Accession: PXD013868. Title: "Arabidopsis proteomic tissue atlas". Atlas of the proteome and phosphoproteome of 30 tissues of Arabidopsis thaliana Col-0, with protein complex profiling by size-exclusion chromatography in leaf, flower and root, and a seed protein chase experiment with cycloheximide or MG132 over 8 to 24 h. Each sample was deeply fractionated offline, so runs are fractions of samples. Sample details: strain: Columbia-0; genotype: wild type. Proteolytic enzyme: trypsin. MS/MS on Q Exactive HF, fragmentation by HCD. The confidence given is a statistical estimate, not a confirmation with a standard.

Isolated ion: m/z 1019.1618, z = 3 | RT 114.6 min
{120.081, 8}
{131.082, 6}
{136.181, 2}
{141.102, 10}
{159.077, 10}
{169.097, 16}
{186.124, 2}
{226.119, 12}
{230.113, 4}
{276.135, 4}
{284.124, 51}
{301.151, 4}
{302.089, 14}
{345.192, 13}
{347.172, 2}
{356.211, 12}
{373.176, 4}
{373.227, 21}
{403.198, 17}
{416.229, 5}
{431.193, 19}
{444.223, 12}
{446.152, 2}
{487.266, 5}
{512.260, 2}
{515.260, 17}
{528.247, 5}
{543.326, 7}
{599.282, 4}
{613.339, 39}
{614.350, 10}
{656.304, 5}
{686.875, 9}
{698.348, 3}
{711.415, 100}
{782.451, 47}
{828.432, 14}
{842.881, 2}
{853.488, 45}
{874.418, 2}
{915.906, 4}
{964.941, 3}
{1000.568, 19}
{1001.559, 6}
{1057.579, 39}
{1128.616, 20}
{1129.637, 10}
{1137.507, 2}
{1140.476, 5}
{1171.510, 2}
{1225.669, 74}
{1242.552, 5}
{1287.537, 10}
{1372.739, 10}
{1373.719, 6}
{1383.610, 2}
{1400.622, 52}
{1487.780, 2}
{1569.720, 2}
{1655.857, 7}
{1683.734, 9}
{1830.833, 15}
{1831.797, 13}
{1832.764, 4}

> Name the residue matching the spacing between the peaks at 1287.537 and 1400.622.
Between the peaks lies a gap of 113.085, matching leucine or isoleucine (L/I), for which the residue mass is 113.084.

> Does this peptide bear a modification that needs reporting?
No, none to report.

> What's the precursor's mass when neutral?
A neutral mass of 3054.464 Da follows from (m/z − 1.00728) × 3.

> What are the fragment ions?
y5 543.326
y7 +PA 711.415
y7++ 356.211
y8 +A 782.451
y9 +A 853.488
y10 +F 1000.568
y11 +G 1057.579
y12 +A 1128.616
y13 +P 1225.669
y13++ 613.339
y14 +F 1372.739
y14++ 686.875
y15 +D 1487.780
y17 +PA 1655.857
y17++ 828.432
b2 +SA 159.077
b3 +A 230.113
b11 1140.476
b12 +F 1287.537
b13 +L 1400.622
b16 +PAD 1683.734
b17++ +F 915.906
b22++ 1137.507
b13-NH3 1383.610
a2 131.082
PA-CO internal 141.102
PA internal 169.097
PAG internal 226.119
AGF internal 276.135
PAD internal 284.124
AGFA internal 347.172
PADF internal 431.193
PAGFA internal 444.223
NHFL internal 512.260
PAGFAA internal 515.260
PADFP internal 528.247
PADFPA internal 599.282
imm(F) 120.081

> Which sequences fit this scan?
SAAGSDDVWNHFLPADFPAGFAAPAGLPTR (99%)

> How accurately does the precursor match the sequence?
Error +0.4 ppm vs. calculated m/z 1019.1614.

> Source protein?
F-box protein PP2-B11 (PP2B11, Q949S5), residues 33 to 62 (other genes whose proteins hold it: 2).

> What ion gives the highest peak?
For m/z 711.415, the assignment is y7: the last 7 residues (PAGLPTR), charge 1+.